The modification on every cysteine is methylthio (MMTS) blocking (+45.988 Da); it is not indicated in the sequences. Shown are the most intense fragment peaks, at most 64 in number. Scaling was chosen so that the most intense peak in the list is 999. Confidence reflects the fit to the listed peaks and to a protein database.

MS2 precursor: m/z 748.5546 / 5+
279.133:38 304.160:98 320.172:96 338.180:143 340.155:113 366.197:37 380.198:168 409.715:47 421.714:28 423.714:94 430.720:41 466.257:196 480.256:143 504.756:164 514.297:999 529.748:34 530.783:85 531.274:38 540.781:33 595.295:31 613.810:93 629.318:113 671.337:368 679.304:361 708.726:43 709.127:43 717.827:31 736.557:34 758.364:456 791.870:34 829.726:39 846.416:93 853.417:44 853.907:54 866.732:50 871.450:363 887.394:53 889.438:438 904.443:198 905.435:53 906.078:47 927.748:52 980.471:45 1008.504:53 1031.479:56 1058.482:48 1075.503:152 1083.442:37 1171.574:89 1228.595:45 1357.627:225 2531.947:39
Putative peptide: SLHK[GG]EHLTEGGNM[Oxidation]AFHNHLNDFAHIEDPLER
ID confidence: probable
Calculated monoisotopic mass: 3737.7393 Da
Mass error: -0.7 ppm
Share of listed intensity explained: 51%
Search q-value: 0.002
Protein: Inorganic phosphate transporter PHO84 (PHO84, P25297)
Protein positions: 15-45
Organism: Saccharomyces cerevisiae
Precursor neutral mass: 3737.737 Da
Residues the ladder does not order: S1-H3, K4-H6, G10-N17, H18-D21, P28-L29, E30-R31
Matched peaks:
mz,ion
304.160,y2
320.172,b3-H2O
338.180,b3
423.714,b6++
480.256,b7++
504.756,y8++
514.297,y4
530.783,b8++
531.274,y9-H2O++
595.295,b9++
613.810,y10++
629.318,y5
758.364,y6
846.416,b6
853.417,y14++
871.450,y7
887.394,b22+++
1008.504,y8
1171.574,b9-H2O
1228.595,b10-H2O

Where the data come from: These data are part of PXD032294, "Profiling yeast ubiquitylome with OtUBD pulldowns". The sample was sourced from Saccharomyces cerevisiae. The proteins had been digested by trypsin. Which instrument? Q Exactive.